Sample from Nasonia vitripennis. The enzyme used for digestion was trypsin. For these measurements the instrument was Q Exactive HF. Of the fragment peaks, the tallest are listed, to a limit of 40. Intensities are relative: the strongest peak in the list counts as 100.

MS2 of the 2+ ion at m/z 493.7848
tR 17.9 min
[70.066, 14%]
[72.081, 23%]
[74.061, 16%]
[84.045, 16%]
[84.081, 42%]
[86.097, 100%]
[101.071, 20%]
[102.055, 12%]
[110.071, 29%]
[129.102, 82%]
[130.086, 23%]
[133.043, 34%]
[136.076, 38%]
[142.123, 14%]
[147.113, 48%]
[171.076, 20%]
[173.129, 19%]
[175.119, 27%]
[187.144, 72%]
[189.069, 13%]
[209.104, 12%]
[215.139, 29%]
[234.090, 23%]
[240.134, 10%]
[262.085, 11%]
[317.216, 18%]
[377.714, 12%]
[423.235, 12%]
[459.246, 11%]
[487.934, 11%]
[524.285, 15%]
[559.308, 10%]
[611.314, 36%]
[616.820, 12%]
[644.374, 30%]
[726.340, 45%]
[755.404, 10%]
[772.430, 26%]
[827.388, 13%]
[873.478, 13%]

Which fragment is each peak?
y(1) +K 147.113, y(3) +AV 317.216, y(6) +NNV 644.374, y(7) +Q 772.430, y(8) +T 873.478, b(2) +LT 215.139, y(1)-H2O 129.102, y(1)-NH3 130.086, y(7)-NH3 755.404, a(2) 187.144, imm(V) 72.081, imm(T) 74.061, imm(Q-NH3) 84.045, imm(K-NH3) 84.081, imm(L/I) 86.097, imm(Q) 101.071

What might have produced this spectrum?
LTQNNVAVK (firm, 99%)
Another precursor seems to contribute: C(+57.02)TDSTFTR, charge 2, m/z 494.21; its peaks: y(1) 175.119, b(2) 262.085, y(3) 423.235, y(4) 524.285, y(5) 611.314, y(6) 726.340, y(7) 827.388